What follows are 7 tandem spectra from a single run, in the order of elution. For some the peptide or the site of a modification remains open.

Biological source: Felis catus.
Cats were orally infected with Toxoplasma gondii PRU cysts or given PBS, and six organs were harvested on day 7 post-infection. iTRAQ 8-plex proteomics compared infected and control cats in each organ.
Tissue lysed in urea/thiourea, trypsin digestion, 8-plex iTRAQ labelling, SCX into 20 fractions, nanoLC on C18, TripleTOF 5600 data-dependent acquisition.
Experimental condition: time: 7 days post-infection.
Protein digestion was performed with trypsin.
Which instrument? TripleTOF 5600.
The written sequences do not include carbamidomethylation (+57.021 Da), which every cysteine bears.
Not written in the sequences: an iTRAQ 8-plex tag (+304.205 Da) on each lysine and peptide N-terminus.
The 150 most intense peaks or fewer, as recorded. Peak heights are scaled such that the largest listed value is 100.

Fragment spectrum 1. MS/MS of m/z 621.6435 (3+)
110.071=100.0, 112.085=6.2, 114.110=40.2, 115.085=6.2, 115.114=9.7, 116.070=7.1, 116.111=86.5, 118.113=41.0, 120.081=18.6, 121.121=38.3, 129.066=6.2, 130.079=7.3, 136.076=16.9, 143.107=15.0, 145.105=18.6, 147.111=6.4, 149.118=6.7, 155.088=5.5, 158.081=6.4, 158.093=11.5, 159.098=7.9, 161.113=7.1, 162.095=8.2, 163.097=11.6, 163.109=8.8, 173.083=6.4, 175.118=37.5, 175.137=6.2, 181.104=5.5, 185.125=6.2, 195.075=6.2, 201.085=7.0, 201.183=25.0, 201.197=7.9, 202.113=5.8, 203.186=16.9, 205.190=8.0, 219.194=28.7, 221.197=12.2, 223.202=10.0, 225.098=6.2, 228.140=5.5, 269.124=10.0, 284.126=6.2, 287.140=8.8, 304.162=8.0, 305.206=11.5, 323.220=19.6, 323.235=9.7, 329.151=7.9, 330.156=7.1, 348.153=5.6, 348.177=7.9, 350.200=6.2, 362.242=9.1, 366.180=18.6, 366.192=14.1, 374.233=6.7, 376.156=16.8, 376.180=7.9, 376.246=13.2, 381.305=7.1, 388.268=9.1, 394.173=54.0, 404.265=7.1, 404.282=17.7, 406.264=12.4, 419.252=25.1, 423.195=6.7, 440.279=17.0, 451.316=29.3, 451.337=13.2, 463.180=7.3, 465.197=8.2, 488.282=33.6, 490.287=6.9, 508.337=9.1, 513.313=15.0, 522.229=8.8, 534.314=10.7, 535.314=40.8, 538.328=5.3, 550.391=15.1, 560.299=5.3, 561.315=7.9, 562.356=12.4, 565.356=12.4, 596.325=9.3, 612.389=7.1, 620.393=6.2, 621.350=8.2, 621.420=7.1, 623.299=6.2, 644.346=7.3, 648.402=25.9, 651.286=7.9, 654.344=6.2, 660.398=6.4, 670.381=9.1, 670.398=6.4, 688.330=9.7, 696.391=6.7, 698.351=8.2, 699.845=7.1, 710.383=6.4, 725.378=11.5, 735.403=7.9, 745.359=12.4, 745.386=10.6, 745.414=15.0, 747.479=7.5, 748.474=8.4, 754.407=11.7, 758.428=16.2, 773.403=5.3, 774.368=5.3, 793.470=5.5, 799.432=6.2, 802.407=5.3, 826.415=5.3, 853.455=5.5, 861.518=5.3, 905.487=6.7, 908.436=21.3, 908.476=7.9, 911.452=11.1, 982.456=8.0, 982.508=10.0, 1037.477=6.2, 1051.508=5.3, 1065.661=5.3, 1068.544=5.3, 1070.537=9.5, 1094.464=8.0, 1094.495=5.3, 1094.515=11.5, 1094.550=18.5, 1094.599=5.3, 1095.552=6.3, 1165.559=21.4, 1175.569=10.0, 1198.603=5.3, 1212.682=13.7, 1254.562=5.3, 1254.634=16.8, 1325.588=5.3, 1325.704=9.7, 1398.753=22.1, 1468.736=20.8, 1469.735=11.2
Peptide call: no peptide assigned

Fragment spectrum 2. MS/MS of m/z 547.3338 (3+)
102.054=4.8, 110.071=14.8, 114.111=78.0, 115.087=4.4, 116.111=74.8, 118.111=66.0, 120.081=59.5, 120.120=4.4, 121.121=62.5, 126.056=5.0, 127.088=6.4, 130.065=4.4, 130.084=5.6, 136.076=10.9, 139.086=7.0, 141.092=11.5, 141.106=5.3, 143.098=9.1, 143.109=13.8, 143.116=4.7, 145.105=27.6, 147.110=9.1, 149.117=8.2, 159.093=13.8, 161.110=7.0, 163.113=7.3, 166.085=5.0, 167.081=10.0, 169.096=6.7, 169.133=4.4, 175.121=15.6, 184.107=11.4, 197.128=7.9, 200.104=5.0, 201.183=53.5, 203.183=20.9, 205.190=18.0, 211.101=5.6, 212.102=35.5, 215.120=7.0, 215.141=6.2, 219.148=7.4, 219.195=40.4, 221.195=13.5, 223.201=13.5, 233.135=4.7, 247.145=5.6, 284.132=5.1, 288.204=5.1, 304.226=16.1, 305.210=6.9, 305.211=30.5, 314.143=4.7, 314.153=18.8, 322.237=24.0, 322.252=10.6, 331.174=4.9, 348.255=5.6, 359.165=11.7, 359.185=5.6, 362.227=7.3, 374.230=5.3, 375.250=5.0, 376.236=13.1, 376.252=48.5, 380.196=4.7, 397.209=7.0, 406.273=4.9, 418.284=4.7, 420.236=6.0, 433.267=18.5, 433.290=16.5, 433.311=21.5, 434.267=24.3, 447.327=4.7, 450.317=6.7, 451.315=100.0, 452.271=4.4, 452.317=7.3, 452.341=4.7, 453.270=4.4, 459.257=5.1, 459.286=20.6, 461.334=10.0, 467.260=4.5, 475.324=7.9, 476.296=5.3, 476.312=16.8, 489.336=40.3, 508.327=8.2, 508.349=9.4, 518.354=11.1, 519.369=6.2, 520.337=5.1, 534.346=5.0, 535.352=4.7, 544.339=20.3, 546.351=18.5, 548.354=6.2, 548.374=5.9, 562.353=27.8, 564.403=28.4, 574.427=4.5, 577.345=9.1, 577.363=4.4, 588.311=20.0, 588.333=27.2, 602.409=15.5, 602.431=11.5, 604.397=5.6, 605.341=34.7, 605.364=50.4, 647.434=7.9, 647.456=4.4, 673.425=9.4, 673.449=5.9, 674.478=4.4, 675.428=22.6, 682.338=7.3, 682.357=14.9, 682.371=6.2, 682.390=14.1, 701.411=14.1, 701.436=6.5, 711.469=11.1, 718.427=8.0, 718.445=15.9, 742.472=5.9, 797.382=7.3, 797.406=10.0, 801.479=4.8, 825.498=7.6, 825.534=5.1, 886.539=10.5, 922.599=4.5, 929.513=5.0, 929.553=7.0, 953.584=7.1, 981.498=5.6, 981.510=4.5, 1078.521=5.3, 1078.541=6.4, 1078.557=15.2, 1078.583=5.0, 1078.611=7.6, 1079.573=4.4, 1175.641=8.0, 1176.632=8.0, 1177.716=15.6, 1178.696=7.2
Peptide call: no peptide assigned

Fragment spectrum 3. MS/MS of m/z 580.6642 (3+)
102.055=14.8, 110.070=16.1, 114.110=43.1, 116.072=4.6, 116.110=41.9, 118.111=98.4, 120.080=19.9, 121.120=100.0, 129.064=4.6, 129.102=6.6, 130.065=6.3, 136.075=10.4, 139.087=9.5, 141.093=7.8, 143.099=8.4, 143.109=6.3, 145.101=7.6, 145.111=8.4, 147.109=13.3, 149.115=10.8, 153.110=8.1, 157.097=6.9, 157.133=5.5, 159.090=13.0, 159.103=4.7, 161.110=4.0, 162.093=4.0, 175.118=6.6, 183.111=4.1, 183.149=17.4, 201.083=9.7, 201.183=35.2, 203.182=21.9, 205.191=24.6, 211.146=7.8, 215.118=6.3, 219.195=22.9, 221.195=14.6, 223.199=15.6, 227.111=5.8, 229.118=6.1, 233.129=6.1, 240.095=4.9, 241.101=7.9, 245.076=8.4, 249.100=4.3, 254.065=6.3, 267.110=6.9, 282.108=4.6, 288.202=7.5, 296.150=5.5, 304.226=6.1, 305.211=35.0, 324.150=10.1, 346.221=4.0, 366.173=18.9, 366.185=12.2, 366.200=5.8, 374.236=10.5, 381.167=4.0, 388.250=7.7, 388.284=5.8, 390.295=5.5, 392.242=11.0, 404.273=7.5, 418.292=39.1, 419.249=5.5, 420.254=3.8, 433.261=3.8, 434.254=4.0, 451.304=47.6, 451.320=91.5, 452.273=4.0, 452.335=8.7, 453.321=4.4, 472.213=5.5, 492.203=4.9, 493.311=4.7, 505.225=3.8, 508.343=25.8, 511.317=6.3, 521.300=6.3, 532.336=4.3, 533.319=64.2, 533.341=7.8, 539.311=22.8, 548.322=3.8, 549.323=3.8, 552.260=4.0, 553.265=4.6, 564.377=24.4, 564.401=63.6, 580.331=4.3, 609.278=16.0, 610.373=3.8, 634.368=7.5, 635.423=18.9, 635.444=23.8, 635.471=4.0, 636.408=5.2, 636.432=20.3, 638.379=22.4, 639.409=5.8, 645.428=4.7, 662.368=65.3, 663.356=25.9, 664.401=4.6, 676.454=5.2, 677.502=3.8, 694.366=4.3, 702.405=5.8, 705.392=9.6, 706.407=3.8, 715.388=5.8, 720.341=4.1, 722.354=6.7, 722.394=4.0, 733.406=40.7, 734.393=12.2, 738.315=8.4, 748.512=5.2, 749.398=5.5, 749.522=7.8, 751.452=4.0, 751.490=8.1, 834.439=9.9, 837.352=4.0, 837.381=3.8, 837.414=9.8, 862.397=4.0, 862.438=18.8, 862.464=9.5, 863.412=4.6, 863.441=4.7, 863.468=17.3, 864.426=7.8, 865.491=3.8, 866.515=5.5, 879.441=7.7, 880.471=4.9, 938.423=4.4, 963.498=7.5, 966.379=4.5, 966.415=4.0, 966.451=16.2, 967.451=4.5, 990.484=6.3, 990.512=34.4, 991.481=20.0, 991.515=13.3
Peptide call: unidentified

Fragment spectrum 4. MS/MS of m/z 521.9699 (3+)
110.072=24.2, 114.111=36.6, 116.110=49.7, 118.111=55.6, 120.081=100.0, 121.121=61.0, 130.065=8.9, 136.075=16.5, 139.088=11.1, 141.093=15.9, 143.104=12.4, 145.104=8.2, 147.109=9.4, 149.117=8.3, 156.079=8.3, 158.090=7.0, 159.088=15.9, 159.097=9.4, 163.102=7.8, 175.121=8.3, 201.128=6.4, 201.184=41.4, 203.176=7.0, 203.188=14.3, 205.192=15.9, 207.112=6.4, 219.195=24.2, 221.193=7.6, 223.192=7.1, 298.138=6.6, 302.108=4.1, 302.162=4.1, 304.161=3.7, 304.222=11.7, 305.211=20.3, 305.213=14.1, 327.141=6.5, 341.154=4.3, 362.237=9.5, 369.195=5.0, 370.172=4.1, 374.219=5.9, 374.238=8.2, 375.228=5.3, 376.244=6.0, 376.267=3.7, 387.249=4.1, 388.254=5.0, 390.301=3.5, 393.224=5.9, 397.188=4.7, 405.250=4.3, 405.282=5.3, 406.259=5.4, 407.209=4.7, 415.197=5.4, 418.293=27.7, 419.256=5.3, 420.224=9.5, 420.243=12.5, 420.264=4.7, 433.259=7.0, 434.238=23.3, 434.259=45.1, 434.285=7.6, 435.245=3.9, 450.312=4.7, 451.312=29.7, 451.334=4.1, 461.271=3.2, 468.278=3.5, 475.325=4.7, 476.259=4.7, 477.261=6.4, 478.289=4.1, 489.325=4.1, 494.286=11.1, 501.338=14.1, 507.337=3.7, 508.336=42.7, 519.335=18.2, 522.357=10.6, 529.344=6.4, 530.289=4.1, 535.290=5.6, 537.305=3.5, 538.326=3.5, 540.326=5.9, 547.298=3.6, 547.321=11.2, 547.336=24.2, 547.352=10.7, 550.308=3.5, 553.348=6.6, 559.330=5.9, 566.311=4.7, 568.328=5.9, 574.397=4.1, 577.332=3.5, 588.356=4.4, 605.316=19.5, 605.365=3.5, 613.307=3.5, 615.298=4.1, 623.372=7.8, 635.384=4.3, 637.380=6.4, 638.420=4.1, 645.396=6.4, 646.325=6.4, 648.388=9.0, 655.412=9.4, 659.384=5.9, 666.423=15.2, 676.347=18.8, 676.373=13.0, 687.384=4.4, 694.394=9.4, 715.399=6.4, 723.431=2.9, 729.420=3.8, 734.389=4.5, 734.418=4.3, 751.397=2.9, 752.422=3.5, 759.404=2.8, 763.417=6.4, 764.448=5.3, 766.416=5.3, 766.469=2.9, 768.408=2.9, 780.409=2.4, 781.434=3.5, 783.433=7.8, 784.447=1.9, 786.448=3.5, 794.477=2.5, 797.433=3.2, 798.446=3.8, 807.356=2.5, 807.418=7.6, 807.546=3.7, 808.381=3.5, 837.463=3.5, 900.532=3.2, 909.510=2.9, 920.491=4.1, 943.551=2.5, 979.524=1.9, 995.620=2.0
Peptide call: ELFSQFGK
Match probability: 55%
Peak labels:
114.11  tag reporter
116.11  tag reporter
118.11  tag reporter
121.12  tag reporter
305.21  intact tag
406.26  a1
434.26  b1
434.29  y1-NH3
451.31  y1
508.34  y2
519.34  a2
547.34  b2
655.41  y3
666.42  a3
694.39  b3
763.42  b4-H2O
781.43  b4
909.51  b5

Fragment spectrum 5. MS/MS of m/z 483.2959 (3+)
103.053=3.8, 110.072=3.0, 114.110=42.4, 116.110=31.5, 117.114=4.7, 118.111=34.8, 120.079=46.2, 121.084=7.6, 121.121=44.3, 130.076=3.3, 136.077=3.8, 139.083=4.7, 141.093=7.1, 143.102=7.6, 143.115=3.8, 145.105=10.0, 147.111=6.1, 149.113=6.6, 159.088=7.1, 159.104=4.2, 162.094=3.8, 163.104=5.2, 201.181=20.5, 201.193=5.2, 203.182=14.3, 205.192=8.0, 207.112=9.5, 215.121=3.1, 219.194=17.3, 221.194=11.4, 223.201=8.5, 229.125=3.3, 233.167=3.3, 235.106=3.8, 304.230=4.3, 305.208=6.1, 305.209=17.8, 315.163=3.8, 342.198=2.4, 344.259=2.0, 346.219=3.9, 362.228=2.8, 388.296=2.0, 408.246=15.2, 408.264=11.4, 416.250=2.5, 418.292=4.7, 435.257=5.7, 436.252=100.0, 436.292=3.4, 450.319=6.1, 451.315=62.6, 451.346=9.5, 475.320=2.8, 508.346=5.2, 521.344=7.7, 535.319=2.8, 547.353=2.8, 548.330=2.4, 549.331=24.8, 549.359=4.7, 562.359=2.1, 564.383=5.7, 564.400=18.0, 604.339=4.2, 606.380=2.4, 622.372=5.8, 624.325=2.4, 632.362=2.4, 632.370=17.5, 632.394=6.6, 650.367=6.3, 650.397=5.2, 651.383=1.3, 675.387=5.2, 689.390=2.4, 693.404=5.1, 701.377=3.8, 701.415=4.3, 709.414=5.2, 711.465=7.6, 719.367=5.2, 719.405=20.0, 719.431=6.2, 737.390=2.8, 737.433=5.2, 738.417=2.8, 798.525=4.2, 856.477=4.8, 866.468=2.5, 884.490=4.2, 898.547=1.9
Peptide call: MLTSFLK
Match probability: 85%
Stretches of unproven order: none
Peak labels:
114.11  tag reporter
116.11  tag reporter
117.11  tag reporter
118.11  tag reporter
121.12  tag reporter
207.11  int SF-CO
235.11  int SF
305.21  intact tag
408.26  a1
436.25  b1
451.32  y1
521.34  a2
549.33  b2
564.40  y2
632.37  b3-H2O
650.40  b3
711.47  y3
719.41  b4-H2O
866.47  b5-H2O
884.49  b5

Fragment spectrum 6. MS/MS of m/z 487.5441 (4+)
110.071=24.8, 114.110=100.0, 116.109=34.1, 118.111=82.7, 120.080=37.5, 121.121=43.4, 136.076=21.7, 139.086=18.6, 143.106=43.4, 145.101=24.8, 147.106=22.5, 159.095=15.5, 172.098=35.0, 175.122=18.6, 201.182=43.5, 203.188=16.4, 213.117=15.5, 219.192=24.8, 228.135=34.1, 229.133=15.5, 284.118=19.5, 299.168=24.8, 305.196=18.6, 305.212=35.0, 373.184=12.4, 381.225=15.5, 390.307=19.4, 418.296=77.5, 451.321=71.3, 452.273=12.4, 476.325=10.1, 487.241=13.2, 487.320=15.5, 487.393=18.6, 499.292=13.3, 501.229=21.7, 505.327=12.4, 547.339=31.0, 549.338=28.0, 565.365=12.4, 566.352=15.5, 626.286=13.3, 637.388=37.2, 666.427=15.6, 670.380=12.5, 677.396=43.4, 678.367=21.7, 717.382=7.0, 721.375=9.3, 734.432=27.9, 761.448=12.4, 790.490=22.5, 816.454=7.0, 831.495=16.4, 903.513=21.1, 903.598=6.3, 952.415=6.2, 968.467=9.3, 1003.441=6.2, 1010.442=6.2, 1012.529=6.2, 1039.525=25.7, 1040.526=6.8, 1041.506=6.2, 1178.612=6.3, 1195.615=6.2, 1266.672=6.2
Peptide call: IMQLLNVPPGEK
Match probability: 98%
Stretches of unproven order: L5-V7, G10-E11
Peak labels:
114.11  tag reporter
116.11  tag reporter
118.11  tag reporter
121.12  tag reporter
305.21  intact tag
390.31  a1
418.30  b1
451.32  y1
549.34  b2
637.39  y3
677.40  b3
734.43  y4
790.49  b4
831.50  y5

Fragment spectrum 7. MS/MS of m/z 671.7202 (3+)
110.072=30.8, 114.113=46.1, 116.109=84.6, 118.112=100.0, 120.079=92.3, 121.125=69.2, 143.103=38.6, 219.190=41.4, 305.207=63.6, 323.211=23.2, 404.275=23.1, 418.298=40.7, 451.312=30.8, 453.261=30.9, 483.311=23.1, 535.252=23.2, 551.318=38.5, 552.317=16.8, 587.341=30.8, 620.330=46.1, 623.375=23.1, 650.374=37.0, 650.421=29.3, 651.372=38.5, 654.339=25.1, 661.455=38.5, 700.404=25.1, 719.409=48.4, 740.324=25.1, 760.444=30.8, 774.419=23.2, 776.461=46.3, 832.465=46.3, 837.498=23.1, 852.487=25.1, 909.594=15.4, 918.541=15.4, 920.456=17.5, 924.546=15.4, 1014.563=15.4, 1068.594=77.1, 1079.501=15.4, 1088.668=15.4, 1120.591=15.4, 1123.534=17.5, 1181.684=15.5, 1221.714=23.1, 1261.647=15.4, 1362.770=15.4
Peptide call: no peptide assigned